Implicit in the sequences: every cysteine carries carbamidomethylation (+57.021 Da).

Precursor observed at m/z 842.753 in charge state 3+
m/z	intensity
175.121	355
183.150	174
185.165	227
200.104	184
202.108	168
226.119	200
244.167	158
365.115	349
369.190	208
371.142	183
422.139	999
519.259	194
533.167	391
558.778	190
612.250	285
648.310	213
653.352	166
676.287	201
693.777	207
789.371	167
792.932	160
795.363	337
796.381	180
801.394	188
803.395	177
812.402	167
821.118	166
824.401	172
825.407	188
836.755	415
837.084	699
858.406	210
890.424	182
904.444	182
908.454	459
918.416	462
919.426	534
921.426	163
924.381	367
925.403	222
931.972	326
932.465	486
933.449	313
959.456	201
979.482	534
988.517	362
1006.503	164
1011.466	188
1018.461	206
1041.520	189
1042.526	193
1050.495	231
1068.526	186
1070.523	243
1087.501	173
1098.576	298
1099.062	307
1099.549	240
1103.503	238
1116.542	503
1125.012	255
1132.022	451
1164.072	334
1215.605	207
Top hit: QAMGYIYDKQLVHALFESGAER
Conf.: 99%
Elemental formula: C113H172N30O34S
Calculated monoisotopic mass: 2525.2373 Da
Bonds covered: 12 of 21
Precursor neutral mass: 2525.237 Da
Order not shown by the fragments: Q1-A2, G4-Y5, Y7-D8, K9-L11, F16-E17, S18-E21
Peak annotations:
175.121 y1
200.104 b2
371.142 b4-NH3
519.259 y5
558.778 y10++
792.932 y14++
795.363 y7
801.394 b14-NH3++
836.755 prec-H2O+++
837.084 prec-NH3+++
890.424 y8-H2O
908.454 y8
924.381 b8-H2O
931.972 y16++
932.465 y16++ iso1
979.482 y9
988.517 y17++
1098.576 y19++
1116.542 y10
1164.072 y20++
1215.605 y11

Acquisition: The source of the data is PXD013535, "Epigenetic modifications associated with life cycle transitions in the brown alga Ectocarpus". Origin (species): Ectocarpus siliculosus. The sample: strain: Ec32; material: histones from isolated nuclei; extract: acid-extracted histones, SDS-PAGE gel band, protease digest. The digest was prepared with trypsin. Measured on Q Exactive HF-X (HCD).